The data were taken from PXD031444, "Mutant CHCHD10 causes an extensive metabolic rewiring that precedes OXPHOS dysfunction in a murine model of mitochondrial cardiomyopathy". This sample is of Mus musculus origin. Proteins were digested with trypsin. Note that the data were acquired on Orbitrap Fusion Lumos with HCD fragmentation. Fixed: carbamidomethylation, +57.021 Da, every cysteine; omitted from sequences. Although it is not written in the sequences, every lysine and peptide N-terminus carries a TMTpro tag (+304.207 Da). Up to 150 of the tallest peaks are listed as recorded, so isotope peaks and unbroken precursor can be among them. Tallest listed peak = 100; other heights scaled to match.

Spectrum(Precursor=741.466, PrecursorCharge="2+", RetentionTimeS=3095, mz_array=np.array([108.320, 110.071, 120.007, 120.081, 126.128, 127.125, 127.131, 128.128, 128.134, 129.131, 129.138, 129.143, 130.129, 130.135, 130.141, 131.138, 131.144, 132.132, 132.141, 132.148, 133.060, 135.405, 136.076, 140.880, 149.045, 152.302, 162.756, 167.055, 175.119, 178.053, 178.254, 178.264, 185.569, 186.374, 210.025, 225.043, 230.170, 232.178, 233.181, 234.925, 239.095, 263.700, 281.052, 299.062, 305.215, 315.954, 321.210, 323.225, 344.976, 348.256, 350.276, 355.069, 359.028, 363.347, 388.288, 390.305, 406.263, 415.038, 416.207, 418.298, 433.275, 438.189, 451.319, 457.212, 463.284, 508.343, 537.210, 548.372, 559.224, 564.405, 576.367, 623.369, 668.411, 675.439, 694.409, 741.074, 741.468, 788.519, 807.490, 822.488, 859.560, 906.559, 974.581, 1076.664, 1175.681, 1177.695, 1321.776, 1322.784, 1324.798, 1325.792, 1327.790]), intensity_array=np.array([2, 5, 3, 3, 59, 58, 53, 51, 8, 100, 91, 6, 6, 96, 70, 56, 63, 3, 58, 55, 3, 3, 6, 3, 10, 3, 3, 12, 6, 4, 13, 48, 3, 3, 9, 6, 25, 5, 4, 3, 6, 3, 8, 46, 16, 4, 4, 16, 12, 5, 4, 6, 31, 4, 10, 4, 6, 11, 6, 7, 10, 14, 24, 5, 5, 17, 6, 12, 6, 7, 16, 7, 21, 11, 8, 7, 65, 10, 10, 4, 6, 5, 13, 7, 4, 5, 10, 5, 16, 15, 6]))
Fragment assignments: 451.319 (y1 +K), 508.343 (y2 +G), 623.369 (y3 +N[Deamidated]), 694.409 (y4 +A), 807.490 (y5 +L), 906.559 (y6 +V), 1076.664 (y8 +GI), 406.263 (b1 +T), 463.284 (b2 +G), 576.367 (b3 +I), 675.439 (b4 +V), 788.519 (b5 +L), 859.560 (b6 +A), 974.581 (b7 +N[Deamidated]), 548.372 (a3), 741.468 (parent++), 305.215 (whole tag), 126.128 (tag reporter), 127.125 (tag reporter), 127.131 (tag reporter), 128.128 (tag reporter), 128.134 (tag reporter), 129.131 (tag reporter), 129.138 (tag reporter), 129.143 (tag reporter), 130.129 (tag reporter), 130.135 (tag reporter), 130.141 (tag reporter), 131.138 (tag reporter), 131.144 (tag reporter), 132.141 (tag reporter), 132.148 (tag reporter)
Candidate: TGIVLAN[Deamidated]GK, probability 0.99
Molecular formula: C54[13C]14H118N12[15N]4O19 | Calculated mass: 1480.9110 Da | Bonds covered: 8 of 8 | From protein: Microtubule-associated protein 1A (Map1a, Q9QYR6) | Protein positions: 227-235 | Stretches of unproven order: none